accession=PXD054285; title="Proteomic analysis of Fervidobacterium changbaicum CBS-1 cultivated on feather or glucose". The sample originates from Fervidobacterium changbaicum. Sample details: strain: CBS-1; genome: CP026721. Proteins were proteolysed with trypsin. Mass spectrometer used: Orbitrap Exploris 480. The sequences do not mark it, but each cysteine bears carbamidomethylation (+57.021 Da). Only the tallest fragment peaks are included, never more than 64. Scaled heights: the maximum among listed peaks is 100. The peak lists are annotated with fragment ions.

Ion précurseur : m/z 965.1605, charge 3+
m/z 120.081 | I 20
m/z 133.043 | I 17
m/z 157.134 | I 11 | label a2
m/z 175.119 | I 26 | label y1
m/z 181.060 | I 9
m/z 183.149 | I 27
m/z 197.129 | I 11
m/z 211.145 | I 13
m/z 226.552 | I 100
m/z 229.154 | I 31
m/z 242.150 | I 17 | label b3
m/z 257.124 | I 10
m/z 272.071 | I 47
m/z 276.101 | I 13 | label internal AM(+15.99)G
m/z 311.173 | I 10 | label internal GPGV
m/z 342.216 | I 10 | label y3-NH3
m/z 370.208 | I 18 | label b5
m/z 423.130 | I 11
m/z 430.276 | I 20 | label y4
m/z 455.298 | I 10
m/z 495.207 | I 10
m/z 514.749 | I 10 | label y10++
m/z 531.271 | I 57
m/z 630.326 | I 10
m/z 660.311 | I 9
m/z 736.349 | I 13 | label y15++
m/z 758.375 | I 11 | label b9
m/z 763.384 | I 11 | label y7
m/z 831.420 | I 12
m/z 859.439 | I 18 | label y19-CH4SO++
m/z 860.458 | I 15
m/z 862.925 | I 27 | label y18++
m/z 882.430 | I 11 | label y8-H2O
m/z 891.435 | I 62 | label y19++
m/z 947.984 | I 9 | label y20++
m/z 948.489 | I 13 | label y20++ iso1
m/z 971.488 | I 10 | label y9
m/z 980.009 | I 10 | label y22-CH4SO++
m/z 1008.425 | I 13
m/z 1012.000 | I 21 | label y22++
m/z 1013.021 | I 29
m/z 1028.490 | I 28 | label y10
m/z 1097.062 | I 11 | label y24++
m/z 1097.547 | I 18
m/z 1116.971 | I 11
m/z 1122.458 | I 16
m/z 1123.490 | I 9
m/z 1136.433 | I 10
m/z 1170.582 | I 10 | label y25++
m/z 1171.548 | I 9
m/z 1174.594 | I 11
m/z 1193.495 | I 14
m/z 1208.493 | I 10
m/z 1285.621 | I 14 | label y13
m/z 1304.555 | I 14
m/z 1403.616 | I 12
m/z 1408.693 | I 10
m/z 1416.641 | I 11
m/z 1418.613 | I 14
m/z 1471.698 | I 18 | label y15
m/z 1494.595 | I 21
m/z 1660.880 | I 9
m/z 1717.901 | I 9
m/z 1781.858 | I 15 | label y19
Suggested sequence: AIGAGLAM(+15.99)GIGAIGPGVGEGSIGAHAM(+15.99)DAIAR, probability 0.99
Intensity explained: 40%
Bonds covered: 16 of 31
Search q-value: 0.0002
Protein's organism: Fervidobacterium changbaicum
Precursor neutral mass: 2892.460 Da
Residues whose order the peaks leave open: A1-G3, A4-G5, L6-A7, G11-A12, P15-V17, G18-E19, G20-I22, A24-H25, A26-D28, A29-A31